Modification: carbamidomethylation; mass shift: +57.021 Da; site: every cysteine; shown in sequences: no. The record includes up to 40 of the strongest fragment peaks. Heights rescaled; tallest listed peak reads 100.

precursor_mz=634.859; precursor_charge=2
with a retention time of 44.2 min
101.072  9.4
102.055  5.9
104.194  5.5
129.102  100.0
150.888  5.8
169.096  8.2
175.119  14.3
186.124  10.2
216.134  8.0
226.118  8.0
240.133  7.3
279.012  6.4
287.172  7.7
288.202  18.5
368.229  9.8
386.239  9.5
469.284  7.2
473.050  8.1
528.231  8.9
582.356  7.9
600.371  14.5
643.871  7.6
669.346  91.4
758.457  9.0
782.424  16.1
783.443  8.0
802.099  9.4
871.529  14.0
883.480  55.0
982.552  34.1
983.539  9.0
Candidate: ASKVTLPPHYR (confidence 99%)
Modified residues: none; Molecular formula: C58H93N17O15; Calculated monoisotopic mass: 1267.7037 Da; Intensity explained: 50%; Backbone bonds with an ion: 5 of 10; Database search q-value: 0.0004; Source protein: Large ribosomal subunit protein uL24m (MRPL24, Q96A35); Neutral mass: 1267.703 Da; Specificity: one end was not made by the enzyme; Residues whose order the peaks leave open: A1-K3, P7-Y10
Annotated peaks:
175.119: y1
216.134: internal SK
287.172: b3
368.229: b4-18
386.239: b4
582.356: b6-18
600.371: b6
669.346: y5
782.424: y6
883.480: y7
982.552: y8

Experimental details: Organisms in this study: Homo sapiens and Mus musculus. The proteins underwent trypsin digestion. Mass spectrometer used: Q Exactive.